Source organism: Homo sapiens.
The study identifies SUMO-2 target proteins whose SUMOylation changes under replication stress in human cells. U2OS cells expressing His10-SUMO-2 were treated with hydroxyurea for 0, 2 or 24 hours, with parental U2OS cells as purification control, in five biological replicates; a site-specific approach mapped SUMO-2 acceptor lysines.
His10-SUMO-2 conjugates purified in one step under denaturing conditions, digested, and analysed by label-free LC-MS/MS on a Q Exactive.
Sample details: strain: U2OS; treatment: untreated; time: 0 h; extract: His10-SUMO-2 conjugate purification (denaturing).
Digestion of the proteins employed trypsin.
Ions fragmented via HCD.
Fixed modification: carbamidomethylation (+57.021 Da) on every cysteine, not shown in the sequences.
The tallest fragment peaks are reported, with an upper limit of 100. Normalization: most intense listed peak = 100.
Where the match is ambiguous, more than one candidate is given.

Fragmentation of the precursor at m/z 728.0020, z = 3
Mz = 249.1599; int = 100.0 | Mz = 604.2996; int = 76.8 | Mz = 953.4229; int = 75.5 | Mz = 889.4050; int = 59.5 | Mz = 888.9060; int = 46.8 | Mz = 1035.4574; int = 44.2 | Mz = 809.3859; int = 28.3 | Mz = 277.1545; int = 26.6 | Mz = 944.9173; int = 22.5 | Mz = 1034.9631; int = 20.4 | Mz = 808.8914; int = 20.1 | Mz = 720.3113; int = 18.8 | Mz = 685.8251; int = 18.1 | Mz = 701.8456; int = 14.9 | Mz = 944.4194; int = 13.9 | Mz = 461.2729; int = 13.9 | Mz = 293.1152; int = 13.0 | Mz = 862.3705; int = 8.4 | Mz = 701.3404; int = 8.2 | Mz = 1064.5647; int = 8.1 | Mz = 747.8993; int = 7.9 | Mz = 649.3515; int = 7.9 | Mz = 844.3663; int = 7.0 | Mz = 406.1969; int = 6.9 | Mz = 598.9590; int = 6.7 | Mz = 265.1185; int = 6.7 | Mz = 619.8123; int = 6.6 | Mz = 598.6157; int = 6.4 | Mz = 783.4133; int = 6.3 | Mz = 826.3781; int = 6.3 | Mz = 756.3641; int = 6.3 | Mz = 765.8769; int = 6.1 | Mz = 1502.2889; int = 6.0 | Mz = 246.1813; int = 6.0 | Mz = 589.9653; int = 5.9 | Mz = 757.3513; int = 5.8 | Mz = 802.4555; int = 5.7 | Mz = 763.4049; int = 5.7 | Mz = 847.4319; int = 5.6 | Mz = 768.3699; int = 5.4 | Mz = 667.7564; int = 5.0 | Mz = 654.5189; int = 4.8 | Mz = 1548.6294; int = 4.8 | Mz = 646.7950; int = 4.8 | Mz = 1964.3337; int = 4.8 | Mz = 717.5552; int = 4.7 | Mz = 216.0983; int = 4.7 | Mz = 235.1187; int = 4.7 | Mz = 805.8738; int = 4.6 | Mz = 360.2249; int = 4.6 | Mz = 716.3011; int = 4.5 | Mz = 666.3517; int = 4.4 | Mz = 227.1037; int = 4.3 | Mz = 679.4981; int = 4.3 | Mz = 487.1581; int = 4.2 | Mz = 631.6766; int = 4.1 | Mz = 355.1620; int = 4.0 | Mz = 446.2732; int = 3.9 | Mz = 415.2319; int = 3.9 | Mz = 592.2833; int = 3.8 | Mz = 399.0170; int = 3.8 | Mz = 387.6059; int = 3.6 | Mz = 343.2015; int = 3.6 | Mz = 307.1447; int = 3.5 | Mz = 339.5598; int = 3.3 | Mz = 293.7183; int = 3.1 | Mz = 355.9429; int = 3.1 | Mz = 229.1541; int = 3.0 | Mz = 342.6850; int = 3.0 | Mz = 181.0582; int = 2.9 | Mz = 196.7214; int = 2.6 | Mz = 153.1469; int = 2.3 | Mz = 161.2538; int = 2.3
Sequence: LYECSQYGRDFNSTTNVK
Confidence in the match: 99%
Next best: none
Bond coverage: 11 of 17
Protein: Zinc finger protein 623 (ZNF623, O75123)
Location: 486-503
Protein's organism: Homo sapiens
Precursor neutral mass: 2180.984 Da
Peak labels:
| m/z | ion |
|---|---|
| 216.0983 | internal SQ |
| 229.1541 | y2-NH3 |
| 246.1813 | y2 |
| 249.1599 | a2 |
| 265.1185 | internal YE-CO |
| 277.1545 | b2 |
| 293.1152 | internal YE |
| 343.2015 | y3-NH3 |
| 360.2249 | y3 |
| 406.1969 | b3 |
| 461.2729 | y4 |
| 619.8123 | y11++ |
| 649.3515 | y6 |
| 701.3404 | y12++ |
| 756.3641 | y13-H2O++ |
| 763.4049 | y7 |
| 808.8914 | y14++ |
| 809.3859 | y14++ iso1 |
| 888.9060 | y15++ |
| 889.4050 | y15++ iso1 |
| 944.4194 | y16-H2O++ |
| 944.9173 | y16-NH3++ |
| 953.4229 | y16++ |
| 1034.9631 | y17++ |
| 1035.4574 | y17++ iso1 |